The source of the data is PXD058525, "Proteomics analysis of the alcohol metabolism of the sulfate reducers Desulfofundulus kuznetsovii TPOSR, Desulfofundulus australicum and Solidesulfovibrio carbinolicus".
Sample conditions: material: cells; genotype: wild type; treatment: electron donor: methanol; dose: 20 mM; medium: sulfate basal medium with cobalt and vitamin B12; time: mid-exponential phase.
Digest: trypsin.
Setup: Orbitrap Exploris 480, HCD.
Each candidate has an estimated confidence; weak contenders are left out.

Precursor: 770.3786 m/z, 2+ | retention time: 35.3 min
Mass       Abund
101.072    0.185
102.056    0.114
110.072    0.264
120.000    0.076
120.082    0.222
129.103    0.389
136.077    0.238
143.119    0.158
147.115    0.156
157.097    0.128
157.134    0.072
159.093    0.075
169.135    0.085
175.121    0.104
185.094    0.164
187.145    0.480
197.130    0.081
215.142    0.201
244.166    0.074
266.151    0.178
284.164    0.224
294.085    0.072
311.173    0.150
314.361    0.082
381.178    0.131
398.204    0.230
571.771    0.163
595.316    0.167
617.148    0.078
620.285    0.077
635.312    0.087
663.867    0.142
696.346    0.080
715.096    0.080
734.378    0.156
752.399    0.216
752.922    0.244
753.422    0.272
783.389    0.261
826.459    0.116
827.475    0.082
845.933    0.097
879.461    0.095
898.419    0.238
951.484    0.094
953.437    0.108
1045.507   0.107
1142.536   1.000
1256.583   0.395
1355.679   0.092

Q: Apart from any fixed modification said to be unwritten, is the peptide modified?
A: No.

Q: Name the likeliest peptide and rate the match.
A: SPVNPFDSTAMFAR (90%)

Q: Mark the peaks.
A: immonium F = 120.082, a2 = 157.097, int PV-CO = 169.135, y1 = 175.121, b2 = 185.094, int PV = 197.130, b3-H2O = 266.151, b3 = 284.164, int PVN = 311.173, b4-NH3 = 381.178, b4 = 398.204, y10²⁺ = 571.771, y5 = 595.316, y11-NH3²⁺ = 620.285, y6 = 696.346, y7 = 783.389, y8 = 898.419, y10 = 1142.536, y11 = 1256.583